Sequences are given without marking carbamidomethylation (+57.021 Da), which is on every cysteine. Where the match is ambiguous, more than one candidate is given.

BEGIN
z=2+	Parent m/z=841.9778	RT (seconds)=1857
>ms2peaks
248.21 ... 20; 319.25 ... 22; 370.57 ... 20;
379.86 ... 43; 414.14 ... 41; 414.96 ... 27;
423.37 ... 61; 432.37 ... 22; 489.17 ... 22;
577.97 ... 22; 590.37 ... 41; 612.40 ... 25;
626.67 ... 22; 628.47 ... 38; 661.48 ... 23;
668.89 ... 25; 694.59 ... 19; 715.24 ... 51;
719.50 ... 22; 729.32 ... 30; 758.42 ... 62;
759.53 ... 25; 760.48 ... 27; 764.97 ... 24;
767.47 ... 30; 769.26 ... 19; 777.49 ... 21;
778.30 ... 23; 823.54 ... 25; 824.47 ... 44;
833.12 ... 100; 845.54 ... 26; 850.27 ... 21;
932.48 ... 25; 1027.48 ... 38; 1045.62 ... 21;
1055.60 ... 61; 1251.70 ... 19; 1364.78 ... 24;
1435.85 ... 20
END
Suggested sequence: ERVEKGEQVPVIATK (prob. 0.98)
Theoretical neutral mass: 1681.9363 Da
Explained intensity: 30%
Bond coverage: 5 of 14
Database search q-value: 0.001
Measured neutral mass: 1681.941 Da
Peak identities:
833.12	prec-H2O++
1055.60	b9
628.47	y6
1364.78	b12
626.67	b11++
432.37	y4
319.25	y3
777.49	y14++
248.21	y2
1435.85	b13
1251.70	b11

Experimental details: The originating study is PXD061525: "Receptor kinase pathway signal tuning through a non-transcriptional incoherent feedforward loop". The sample was taken from Arabidopsis thaliana. The study asks how CLE45 peptide signalling through the receptor kinase BAM3 regulates its downstream effector MAKR5 in Arabidopsis vascular development. MAKR5-GFP was immunoprecipitated from wild-type or bam3-2 backgrounds after mock or CLE45 treatment in three experiments (roots, seedlings, VISUAL-assay cotyledons). Interactors and MAKR5 phosphorylation were analysed by LC-MS/MS. Experimental condition: treatment: CLE45 peptide; material: roots; dose: 20 nM; time: 3 h treatment; extract: anti-GFP immunoprecipitate, gel lane 15-250 kDa. The proteins underwent trypsin digestion. The data come from Orbitrap Fusion. Fragments were measured at unit resolution, so match them within 0.5 m/z.